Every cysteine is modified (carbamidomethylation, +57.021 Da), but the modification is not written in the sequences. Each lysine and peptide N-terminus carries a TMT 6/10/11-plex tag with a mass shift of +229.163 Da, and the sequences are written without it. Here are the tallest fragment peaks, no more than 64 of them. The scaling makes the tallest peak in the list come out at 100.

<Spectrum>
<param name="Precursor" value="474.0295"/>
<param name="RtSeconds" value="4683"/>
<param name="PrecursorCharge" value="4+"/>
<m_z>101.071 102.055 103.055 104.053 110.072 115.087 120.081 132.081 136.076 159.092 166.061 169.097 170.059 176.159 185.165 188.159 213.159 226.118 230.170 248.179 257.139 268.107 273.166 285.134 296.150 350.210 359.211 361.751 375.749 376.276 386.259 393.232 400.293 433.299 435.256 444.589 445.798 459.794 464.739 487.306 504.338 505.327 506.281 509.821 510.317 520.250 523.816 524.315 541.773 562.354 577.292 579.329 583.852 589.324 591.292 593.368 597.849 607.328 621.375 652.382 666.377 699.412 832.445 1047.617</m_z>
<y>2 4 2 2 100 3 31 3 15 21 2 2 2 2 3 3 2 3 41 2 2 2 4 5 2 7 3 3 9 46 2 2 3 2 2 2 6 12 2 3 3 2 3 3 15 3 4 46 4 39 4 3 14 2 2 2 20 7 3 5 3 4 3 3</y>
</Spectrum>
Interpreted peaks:
mz,ion
376.276,y1 +K
562.354,y2 +W
699.412,y3 +H
350.210,y3++
393.232,b1 +Y
375.749,b2++ +K
459.794,b4++ +PA
1047.617,b5 +E
524.315,b5++
597.849,b6++ +F
666.377,b7++ +H
444.589,b7+++
273.166,y2-NH3++
169.097,internal-PA
257.139,internal-FH-CO
285.134,internal-FH
102.055,immonium E
110.072,immonium H
120.081,immonium F
136.076,immonium Y
159.092,immonium W
230.170,whole tag
Peptide call: YKPAEFHWK
Estimated probability: 99%
Mods: only the fixed ones
Chemical formula: C84[13C]12H140N17[15N]3O19
Mass error: -1.5 ppm
Intensity explained: 75%
Precursor neutral mass: 1892.089 Da

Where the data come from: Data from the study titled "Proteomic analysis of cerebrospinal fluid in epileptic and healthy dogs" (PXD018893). The sample originates from Canis lupus familiaris. Cleavage enzyme: trypsin. Spectrometer: Q Exactive Plus.